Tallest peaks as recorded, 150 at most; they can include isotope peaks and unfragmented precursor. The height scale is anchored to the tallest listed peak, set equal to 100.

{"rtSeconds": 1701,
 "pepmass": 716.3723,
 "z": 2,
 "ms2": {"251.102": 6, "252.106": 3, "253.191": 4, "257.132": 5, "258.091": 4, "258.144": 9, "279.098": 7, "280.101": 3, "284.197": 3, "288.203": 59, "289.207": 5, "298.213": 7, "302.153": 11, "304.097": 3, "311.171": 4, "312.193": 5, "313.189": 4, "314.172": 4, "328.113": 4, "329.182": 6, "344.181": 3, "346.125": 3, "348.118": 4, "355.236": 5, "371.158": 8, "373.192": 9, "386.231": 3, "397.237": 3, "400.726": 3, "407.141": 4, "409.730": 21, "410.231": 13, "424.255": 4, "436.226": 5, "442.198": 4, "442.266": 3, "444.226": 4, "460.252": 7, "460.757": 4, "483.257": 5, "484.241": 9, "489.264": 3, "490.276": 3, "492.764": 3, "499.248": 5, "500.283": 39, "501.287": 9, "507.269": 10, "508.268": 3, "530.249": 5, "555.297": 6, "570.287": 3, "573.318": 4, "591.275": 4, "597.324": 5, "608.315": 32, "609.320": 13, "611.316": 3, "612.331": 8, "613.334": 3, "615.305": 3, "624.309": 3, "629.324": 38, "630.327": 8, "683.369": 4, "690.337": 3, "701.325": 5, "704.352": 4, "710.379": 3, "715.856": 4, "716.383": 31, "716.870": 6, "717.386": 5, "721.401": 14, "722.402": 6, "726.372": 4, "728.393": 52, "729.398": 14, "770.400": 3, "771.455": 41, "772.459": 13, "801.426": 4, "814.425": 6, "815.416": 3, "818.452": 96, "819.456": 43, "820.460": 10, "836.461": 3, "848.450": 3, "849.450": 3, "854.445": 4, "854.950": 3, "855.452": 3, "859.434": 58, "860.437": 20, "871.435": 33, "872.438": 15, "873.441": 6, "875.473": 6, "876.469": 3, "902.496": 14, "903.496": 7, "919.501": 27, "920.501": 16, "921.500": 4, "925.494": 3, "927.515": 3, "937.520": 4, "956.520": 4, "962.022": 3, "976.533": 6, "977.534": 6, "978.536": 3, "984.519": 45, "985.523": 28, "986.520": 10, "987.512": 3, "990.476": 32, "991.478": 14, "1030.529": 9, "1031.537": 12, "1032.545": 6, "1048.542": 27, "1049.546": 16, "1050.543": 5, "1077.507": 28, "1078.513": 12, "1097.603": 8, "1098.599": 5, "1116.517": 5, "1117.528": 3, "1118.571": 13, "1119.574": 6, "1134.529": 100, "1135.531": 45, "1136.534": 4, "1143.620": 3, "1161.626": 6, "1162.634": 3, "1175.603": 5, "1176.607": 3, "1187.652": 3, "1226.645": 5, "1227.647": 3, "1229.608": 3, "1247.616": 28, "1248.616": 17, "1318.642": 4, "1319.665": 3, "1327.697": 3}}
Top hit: ALIGSMMVEPDLR (prob. 99%)
Mods: none; Chemical formula: C61H106N16O19S2; Monoisotopic mass: 1430.7262 Da; Intensity explained: 39%; Cleavages seen: 9 of 12; Precursor neutral mass: 1430.730 Da; Order not shown by the fragments: A1-L2, P10-D11, L12-R13
Ions assigned:
y10: 1134.529
y2: 288.203
y7: 859.434
y6: 728.393
y10 isotope: 1135.531
y4: 500.283
y5: 629.324
y8: 990.476
y11: 1247.616
y9: 1077.507
y7 isotope: 860.437
y11 isotope: 1248.616
y8 isotope: 991.478
y6 isotope: 729.398
y9 isotope: 1078.513
internal IGS: 258.144
y5 isotope: 630.327
b3: 298.213
b6-H2O: 555.297
y2 isotope: 289.207
y9-H2O++: 530.249
b4: 355.236
y4-NH3: 483.257
y10-H2O: 1116.517
b5-H2O: 424.255
y10 2nd isotope: 1136.534
internal GSMM: 407.141
b7: 704.352
y6-H2O: 710.379
y11-H2O++: 615.305
b5: 442.266
y11++: 624.309
y5-H2O: 611.316
y10-H2O isotope: 1117.528
internal LIG: 284.197
y11-H2O: 1229.608
Probably co-isolated: GLMAKPSGEIIETPITANFR (3+), giving b3 302.153, b4 373.192, b5 501.287, y4 507.269, y5 608.315, y6 721.401, y7 818.452, b9 871.435, y8 919.501, b10 984.519, y9 1048.542, b11 1097.603, y10 1161.626, b12 1226.645, b13 1327.697

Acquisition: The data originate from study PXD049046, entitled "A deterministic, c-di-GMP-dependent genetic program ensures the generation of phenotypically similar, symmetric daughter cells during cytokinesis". Sample from Myxococcus xanthus. Sample conditions: material: cells; treatment: biotin 100 µM and cephalexin 35 µg/ml; time: 4 h; medium: 1% CTT liquid medium; extract: streptavidin enrichment of biotinylated proteins, on-bead tryptic digest. The digestion used trypsin. Acquired on Orbitrap Exploris 480 with HCD.